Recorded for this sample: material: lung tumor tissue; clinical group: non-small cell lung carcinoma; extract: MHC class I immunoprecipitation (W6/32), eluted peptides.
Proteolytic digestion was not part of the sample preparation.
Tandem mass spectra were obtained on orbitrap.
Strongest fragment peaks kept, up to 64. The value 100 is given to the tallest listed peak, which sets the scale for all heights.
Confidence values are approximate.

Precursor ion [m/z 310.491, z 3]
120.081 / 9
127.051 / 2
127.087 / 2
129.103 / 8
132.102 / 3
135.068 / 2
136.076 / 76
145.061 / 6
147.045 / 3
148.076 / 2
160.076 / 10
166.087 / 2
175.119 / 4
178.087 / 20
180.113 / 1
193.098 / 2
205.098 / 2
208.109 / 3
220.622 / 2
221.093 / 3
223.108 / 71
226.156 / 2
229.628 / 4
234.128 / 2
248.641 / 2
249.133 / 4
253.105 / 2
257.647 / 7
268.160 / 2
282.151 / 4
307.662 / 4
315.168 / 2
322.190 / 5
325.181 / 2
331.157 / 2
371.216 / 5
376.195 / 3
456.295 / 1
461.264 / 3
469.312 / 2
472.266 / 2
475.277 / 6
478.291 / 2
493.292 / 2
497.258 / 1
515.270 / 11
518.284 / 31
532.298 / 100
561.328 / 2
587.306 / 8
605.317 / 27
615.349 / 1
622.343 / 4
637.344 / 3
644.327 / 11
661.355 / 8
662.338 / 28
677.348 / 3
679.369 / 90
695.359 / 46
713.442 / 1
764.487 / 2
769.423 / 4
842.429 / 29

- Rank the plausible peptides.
  SYGSGRRF
Conf.: 0.99
Runners-up: -

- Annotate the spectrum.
  * 120.081 = immonium F
* 127.051 = internal-GS-H2O
* 136.076 = immonium Y
* 145.061 = internal-GS
* 148.076 = y1-H2O
* 166.087 = y1
* 193.098 = internal-YG-CO
* 221.093 = internal-YG
* 223.108 = a2
* 268.160 = y4++
* 322.190 = y2
* 461.264 = y3-NH3
* 478.291 = y3
* 518.284 = y4-NH3
* 605.317 = y5-NH3
* 622.343 = y5
* 661.355 = y6-H2O
* 662.338 = y6-NH3
* 679.369 = y6
* 842.429 = y7

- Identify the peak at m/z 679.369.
  The peak at m/z 679.369 is y6: the last 6 residues (GSGRRF), charge 1+.

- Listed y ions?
  y1, y2, y3, y4, y5, y6 and y7.

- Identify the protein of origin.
  Heterogeneous nuclear ribonucleoprotein A1 (HNRNPA1, P09651), residues 365 to 372 (other genes whose proteins hold it: 2).